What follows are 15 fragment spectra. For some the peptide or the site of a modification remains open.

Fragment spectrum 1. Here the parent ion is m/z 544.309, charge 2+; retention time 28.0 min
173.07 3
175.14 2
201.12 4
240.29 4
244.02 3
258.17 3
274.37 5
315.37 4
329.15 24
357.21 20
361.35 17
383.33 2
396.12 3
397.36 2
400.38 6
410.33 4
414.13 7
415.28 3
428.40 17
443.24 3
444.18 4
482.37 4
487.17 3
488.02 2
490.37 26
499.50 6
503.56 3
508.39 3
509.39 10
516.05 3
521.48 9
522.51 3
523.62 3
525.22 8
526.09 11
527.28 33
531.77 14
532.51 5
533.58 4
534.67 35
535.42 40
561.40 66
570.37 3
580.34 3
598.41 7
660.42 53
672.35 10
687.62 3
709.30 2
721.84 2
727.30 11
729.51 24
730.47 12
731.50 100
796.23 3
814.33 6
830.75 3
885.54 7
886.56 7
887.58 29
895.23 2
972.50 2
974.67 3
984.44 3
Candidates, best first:
* DIQALSTAIR: very low
Annotated peaks:
173.07 3 unknown
175.14 2 y1
201.12 4 a2
240.29 4 unknown
244.02 3 unknown
258.17 3 unknown
274.37 5 unknown
315.37 4 unknown
329.15 24 a3
357.21 20 b3
361.35 17 unknown
383.33 2 unknown
396.12 3 unknown
397.36 2 unknown
400.38 6 unknown
410.33 4 b4-H2O
414.13 7 unknown
415.28 3 unknown
428.40 17 b4
443.24 3 y4-NH3
444.18 4 unknown
482.37 4 unknown
487.17 3 unknown
488.02 2 unknown
490.37 26 unknown
499.50 6 unknown
503.56 3 unknown
508.39 3 unknown
509.39 10 unknown
516.05 3 unknown
521.48 9 unknown
522.51 3 unknown
523.62 3 unknown
525.22 8 unknown
526.09 11 unknown
527.28 33 unknown
531.77 14 unknown
532.51 5 unknown
533.58 4 unknown
534.67 35 unknown
535.42 40 prec-H2O 2+
561.40 66 unknown
570.37 3 unknown
580.34 3 unknown
598.41 7 unknown
660.42 53 y6
672.35 10 unknown
687.62 3 unknown
709.30 2 unknown
721.84 2 unknown
727.30 11 unknown
729.51 24 b7
730.47 12 b7 isotope
731.50 100 y7
796.23 3 unknown
814.33 6 unknown
830.75 3 unknown
885.54 7 a9
886.56 7 unknown
887.58 29 unknown
895.23 2 unknown
972.50 2 unknown
974.67 3 unknown
984.44 3 unknown

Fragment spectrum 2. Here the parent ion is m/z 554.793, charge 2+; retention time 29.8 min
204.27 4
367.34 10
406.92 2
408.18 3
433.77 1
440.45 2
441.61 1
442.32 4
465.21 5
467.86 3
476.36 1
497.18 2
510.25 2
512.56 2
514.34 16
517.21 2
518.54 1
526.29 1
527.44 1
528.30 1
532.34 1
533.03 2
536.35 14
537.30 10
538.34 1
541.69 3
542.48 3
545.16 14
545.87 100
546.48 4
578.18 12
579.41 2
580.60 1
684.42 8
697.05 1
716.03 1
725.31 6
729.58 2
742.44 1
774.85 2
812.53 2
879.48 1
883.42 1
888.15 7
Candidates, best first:
* QPAQGLFYGK: high
Modifications: none
Annotated peaks:
204.27 4 y2
367.34 10 y3
406.92 2 unknown
408.18 3 b4-NH3
433.77 1 unknown
440.45 2 unknown
441.61 1 unknown
442.32 4 y8 2+
465.21 5 b5-NH3
467.86 3 unknown
476.36 1 unknown
497.18 2 y4-NH3
510.25 2 unknown
512.56 2 unknown
514.34 16 y4
517.21 2 unknown
518.54 1 unknown
526.29 1 unknown
527.44 1 unknown
528.30 1 unknown
532.34 1 unknown
533.03 2 unknown
536.35 14 unknown
537.30 10 unknown
538.34 1 unknown
541.69 3 unknown
542.48 3 unknown
545.16 14 unknown
545.87 100 prec-H2O 2+
546.48 4 unknown
578.18 12 b6-NH3
579.41 2 unknown
580.60 1 unknown
684.42 8 y6
697.05 1 unknown
716.03 1 unknown
725.31 6 b7-NH3
729.58 2 unknown
742.44 1 unknown
774.85 2 unknown
812.53 2 unknown
879.48 1 unknown
883.42 1 unknown
888.15 7 unknown

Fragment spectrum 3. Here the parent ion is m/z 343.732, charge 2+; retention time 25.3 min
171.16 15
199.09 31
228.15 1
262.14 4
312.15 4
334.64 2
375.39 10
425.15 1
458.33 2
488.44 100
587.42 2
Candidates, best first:
* VVKAAAK: low
Annotated peaks:
171.16 15 a2
199.09 31 b2
228.15 1 unknown
262.14 4 unknown
312.15 4 unknown
334.64 2 unknown
375.39 10 unknown
425.15 1 unknown
458.33 2 unknown
488.44 100 y5
587.42 2 unknown

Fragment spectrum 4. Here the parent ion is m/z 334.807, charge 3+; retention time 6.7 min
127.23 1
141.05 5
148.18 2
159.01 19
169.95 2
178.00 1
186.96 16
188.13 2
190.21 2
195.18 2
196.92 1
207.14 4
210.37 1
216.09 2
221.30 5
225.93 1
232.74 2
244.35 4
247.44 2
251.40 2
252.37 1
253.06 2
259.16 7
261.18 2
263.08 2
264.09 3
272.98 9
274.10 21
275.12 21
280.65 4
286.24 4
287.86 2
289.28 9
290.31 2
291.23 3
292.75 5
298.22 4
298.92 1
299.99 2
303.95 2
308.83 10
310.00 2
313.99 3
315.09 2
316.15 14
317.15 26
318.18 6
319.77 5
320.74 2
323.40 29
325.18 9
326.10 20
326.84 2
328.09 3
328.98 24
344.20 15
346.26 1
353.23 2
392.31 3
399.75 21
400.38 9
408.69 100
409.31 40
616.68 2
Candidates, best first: none found

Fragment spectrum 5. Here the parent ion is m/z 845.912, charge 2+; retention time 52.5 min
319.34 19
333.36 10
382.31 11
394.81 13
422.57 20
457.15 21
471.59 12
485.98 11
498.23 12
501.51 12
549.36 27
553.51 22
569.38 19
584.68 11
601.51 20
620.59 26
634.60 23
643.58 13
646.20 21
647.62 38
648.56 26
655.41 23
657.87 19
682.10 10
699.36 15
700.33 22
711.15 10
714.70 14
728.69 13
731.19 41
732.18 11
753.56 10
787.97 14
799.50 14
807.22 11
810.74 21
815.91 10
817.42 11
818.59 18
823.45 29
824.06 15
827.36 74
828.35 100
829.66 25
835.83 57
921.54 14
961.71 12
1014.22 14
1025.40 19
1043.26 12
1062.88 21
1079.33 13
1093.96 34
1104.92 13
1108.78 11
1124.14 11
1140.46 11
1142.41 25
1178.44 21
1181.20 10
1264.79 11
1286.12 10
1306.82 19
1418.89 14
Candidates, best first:
* AVDVDDDISIVDTWK: low
Annotated peaks:
319.34 19 unknown
333.36 10 y2
382.31 11 unknown
394.81 13 unknown
422.57 20 unknown
457.15 21 unknown
471.59 12 unknown
485.98 11 unknown
498.23 12 unknown
501.51 12 unknown
549.36 27 y4
553.51 22 unknown
569.38 19 unknown
584.68 11 unknown
601.51 20 unknown
620.59 26 unknown
634.60 23 unknown
643.58 13 unknown
646.20 21 unknown
647.62 38 unknown
648.56 26 unknown
655.41 23 unknown
657.87 19 unknown
682.10 10 unknown
699.36 15 unknown
700.33 22 unknown
711.15 10 unknown
714.70 14 unknown
728.69 13 unknown
731.19 41 unknown
732.18 11 unknown
753.56 10 unknown
787.97 14 unknown
799.50 14 unknown
807.22 11 unknown
810.74 21 y14 2+
815.91 10 unknown
817.42 11 unknown
818.59 18 unknown
823.45 29 unknown
824.06 15 unknown
827.36 74 unknown
828.35 100 unknown
829.66 25 unknown
835.83 57 unknown
921.54 14 unknown
961.71 12 y8
1014.22 14 unknown
1025.40 19 unknown
1043.26 12 unknown
1062.88 21 unknown
1079.33 13 unknown
1093.96 34 unknown
1104.92 13 unknown
1108.78 11 unknown
1124.14 11 unknown
1140.46 11 unknown
1142.41 25 unknown
1178.44 21 unknown
1181.20 10 unknown
1264.79 11 unknown
1286.12 10 unknown
1306.82 19 y11
1418.89 14 unknown

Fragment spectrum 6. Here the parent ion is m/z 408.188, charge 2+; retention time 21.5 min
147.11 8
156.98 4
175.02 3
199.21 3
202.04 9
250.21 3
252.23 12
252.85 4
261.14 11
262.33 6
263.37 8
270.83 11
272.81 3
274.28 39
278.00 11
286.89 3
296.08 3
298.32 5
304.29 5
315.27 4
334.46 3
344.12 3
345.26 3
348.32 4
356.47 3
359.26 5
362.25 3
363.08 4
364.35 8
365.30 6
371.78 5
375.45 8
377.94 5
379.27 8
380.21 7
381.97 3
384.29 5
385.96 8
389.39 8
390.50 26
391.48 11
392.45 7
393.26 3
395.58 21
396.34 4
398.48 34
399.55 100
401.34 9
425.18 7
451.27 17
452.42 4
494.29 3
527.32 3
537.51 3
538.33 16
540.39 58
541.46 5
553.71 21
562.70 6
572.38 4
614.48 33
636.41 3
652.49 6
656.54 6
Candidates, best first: no peptide assigned

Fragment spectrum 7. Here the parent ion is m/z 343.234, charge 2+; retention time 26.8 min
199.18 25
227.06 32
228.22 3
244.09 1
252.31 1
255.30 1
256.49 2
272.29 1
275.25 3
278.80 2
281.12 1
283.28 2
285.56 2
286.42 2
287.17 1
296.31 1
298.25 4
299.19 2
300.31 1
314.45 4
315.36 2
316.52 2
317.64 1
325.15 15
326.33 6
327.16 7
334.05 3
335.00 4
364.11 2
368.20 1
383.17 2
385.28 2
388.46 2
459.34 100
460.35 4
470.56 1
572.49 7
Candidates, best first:
* LLALGAK: low
Annotated peaks:
199.18 25 a2
227.06 32 b2
228.22 3 unknown
244.09 1 unknown
252.31 1 unknown
255.30 1 unknown
256.49 2 unknown
272.29 1 unknown
275.25 3 y3
278.80 2 unknown
281.12 1 unknown
283.28 2 unknown
285.56 2 unknown
286.42 2 unknown
287.17 1 unknown
296.31 1 unknown
298.25 4 b3
299.19 2 unknown
300.31 1 unknown
314.45 4 unknown
315.36 2 unknown
316.52 2 unknown
317.64 1 unknown
325.15 15 unknown
326.33 6 unknown
327.16 7 unknown
334.05 3 unknown
335.00 4 unknown
364.11 2 unknown
368.20 1 unknown
383.17 2 unknown
385.28 2 unknown
388.46 2 unknown
459.34 100 y5
460.35 4 y5 isotope
470.56 1 unknown
572.49 7 y6

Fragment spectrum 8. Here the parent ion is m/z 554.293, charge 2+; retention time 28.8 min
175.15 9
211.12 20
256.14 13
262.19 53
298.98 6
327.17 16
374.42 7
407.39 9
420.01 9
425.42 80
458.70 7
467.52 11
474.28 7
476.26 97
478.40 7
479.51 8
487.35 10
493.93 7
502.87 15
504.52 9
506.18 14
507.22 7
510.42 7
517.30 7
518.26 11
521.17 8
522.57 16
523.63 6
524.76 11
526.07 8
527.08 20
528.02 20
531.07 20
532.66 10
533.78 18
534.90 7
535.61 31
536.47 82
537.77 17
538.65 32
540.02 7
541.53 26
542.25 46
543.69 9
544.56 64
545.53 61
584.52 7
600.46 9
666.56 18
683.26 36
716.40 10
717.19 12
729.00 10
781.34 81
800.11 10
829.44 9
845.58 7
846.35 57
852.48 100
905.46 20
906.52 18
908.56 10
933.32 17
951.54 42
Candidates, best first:
* QAKIEFESR: very low
Annotated peaks:
175.15 9 y1
211.12 20 unknown
256.14 13 unknown
262.19 53 y2
298.98 6 unknown
327.17 16 unknown
374.42 7 unknown
407.39 9 unknown
420.01 9 unknown
425.42 80 unknown
458.70 7 unknown
467.52 11 unknown
474.28 7 unknown
476.26 97 unknown
478.40 7 unknown
479.51 8 unknown
487.35 10 unknown
493.93 7 unknown
502.87 15 unknown
504.52 9 unknown
506.18 14 unknown
507.22 7 unknown
510.42 7 unknown
517.30 7 unknown
518.26 11 unknown
521.17 8 y4-NH3
522.57 16 unknown
523.63 6 unknown
524.76 11 unknown
526.07 8 unknown
527.08 20 unknown
528.02 20 unknown
531.07 20 unknown
532.66 10 unknown
533.78 18 unknown
534.90 7 unknown
535.61 31 unknown
536.47 82 unknown
537.77 17 unknown
538.65 32 unknown
540.02 7 unknown
541.53 26 unknown
542.25 46 unknown
543.69 9 unknown
544.56 64 unknown
545.53 61 unknown
584.52 7 unknown
600.46 9 unknown
666.56 18 unknown
683.26 36 unknown
716.40 10 unknown
717.19 12 b6
729.00 10 unknown
781.34 81 unknown
800.11 10 unknown
829.44 9 b7-NH3
845.58 7 unknown
846.35 57 b7
852.48 100 unknown
905.46 20 unknown
906.52 18 unknown
908.56 10 y7
933.32 17 b8
951.54 42 unknown

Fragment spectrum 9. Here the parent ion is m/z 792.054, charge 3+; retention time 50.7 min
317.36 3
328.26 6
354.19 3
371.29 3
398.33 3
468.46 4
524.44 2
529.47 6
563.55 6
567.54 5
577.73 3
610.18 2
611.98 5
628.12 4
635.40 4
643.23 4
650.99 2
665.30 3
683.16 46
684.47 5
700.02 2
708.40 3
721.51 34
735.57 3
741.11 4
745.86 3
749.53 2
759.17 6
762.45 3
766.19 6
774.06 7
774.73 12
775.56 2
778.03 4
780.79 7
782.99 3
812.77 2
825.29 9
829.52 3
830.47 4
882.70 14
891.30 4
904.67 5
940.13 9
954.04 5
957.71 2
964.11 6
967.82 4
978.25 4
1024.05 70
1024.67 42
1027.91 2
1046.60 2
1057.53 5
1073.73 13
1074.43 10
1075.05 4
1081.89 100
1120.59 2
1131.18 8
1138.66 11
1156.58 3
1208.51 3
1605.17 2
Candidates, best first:
* VLDPADDPFAAHWGAEDVPPVR: high
Modifications: none
Annotated peaks:
317.36 3 unknown
328.26 6 b3
354.19 3 unknown
371.29 3 y3
398.33 3 unknown
468.46 4 y4
524.44 2 unknown
529.47 6 unknown
563.55 6 y10 2+
567.54 5 y5
577.73 3 unknown
610.18 2 unknown
611.98 5 unknown
628.12 4 unknown
635.40 4 unknown
643.23 4 unknown
650.99 2 unknown
665.30 3 unknown
683.16 46 y19 3+
684.47 5 unknown
700.02 2 unknown
708.40 3 b7-H2O
721.51 34 y20 3+
735.57 3 unknown
741.11 4 unknown
745.86 3 unknown
749.53 2 unknown
759.17 6 unknown
762.45 3 unknown
766.19 6 unknown
774.06 7 unknown
774.73 12 unknown
775.56 2 unknown
778.03 4 unknown
780.79 7 unknown
782.99 3 unknown
812.77 2 unknown
825.29 9 y15 2+
829.52 3 unknown
830.47 4 unknown
882.70 14 y8 or y16 2+
891.30 4 unknown
904.67 5 b17 2+
940.13 9 y17 2+
954.04 5 b18 2+
957.71 2 unknown
964.11 6 unknown
967.82 4 unknown
978.25 4 unknown
1024.05 70 y19 2+
1024.67 42 unknown
1027.91 2 unknown
1046.60 2 unknown
1057.53 5 unknown
1073.73 13 unknown
1074.43 10 unknown
1075.05 4 unknown
1081.89 100 y20 2+
1120.59 2 unknown
1131.18 8 unknown
1138.66 11 unknown
1156.58 3 unknown
1208.51 3 unknown
1605.17 2 unknown

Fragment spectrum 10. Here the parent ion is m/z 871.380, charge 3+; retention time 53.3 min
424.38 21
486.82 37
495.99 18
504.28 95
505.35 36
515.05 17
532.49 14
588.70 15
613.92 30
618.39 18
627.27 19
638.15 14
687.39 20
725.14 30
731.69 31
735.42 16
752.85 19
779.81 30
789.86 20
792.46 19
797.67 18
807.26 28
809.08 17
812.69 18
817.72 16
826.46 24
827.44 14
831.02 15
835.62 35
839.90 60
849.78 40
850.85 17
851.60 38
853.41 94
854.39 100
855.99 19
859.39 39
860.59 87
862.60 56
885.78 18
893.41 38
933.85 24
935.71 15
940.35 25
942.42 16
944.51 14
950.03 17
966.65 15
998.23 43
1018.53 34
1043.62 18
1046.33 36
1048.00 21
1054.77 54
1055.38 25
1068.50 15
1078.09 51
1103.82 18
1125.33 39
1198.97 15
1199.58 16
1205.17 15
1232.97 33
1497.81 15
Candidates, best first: none found

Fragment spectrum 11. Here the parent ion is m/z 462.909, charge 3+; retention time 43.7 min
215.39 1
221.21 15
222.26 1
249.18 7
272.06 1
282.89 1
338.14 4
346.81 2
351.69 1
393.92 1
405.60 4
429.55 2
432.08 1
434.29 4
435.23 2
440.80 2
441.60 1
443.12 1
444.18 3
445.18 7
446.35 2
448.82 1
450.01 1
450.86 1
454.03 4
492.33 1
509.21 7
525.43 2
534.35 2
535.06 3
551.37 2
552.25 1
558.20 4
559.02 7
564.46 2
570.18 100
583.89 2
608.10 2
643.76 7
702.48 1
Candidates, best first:
* TFADFIKPEYR: low
Annotated peaks:
215.39 1 unknown
221.21 15 a2
222.26 1 unknown
249.18 7 b2
272.06 1 unknown
282.89 1 unknown
338.14 4 y2
346.81 2 unknown
351.69 1 unknown
393.92 1 unknown
405.60 4 unknown
429.55 2 unknown
432.08 1 unknown
434.29 4 unknown
435.23 2 unknown
440.80 2 unknown
441.60 1 unknown
443.12 1 unknown
444.18 3 unknown
445.18 7 unknown
446.35 2 unknown
448.82 1 unknown
450.01 1 unknown
450.86 1 unknown
454.03 4 unknown
492.33 1 unknown
509.21 7 unknown
525.43 2 unknown
534.35 2 y8 2+
535.06 3 unknown
551.37 2 unknown
552.25 1 unknown
558.20 4 unknown
559.02 7 unknown
564.46 2 unknown
570.18 100 y9 2+
583.89 2 unknown
608.10 2 unknown
643.76 7 unknown
702.48 1 unknown

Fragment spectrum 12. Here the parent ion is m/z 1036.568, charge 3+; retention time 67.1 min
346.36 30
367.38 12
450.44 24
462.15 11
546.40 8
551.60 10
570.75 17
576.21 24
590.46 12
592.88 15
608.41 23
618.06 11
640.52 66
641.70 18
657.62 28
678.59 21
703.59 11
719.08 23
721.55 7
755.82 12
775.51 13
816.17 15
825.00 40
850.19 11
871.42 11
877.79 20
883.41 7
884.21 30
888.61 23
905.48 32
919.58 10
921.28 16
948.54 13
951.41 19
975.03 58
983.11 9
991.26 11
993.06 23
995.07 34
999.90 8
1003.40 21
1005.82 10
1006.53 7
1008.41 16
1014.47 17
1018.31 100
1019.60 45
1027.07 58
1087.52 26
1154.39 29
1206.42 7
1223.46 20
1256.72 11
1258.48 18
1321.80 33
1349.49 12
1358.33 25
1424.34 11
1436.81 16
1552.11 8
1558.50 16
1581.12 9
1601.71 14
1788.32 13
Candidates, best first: no peptide assigned

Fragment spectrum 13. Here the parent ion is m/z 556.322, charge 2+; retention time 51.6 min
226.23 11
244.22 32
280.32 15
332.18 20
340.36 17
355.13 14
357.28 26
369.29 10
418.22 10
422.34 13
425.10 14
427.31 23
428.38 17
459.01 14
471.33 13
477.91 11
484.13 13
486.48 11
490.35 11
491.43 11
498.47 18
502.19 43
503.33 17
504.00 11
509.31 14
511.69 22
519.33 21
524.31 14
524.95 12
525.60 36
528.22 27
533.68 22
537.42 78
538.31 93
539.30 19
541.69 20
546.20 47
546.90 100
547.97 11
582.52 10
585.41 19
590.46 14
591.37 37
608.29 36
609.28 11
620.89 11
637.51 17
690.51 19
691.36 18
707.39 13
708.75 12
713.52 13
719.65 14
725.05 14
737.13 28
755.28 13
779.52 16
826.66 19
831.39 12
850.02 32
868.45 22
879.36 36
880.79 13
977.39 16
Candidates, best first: unassigned

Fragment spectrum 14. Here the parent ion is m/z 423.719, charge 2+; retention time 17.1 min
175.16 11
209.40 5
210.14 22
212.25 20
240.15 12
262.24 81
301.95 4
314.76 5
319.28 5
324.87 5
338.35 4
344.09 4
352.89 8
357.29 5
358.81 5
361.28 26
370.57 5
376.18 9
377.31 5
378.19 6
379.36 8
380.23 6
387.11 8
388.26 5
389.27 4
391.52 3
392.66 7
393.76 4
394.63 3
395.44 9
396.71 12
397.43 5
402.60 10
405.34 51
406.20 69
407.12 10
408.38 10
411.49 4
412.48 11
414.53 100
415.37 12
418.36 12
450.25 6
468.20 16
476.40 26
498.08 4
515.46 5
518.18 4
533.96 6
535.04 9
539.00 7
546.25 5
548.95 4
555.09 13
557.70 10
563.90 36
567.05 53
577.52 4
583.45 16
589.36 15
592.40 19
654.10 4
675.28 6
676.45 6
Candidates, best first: unknown

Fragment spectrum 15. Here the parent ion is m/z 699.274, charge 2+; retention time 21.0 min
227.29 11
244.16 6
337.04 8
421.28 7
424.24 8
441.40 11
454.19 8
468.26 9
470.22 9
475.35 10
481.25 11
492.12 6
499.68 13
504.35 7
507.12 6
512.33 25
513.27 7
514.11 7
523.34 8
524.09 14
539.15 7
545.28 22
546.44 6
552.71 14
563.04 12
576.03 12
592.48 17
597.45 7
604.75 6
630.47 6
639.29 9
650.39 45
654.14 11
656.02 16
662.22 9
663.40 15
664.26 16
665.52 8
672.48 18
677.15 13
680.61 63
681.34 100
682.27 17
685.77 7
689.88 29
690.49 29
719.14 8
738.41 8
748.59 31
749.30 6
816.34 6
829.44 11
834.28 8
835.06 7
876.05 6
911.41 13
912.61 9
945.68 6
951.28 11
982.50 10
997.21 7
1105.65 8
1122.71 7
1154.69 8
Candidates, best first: none found

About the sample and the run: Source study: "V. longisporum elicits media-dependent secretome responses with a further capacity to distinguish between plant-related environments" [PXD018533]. Biological source: Verticillium longisporum. Conditions of this sample: strain: Vl43; material: culture supernatant (exoproteome); medium: simulated xylem medium; time: 4 days in test medium after 4 days pre-culture. Digest: trypsin. Instrument: LTQ Orbitrap Velos; fragmentation: CID. The fragment scans are low resolution (about ±0.5 m/z).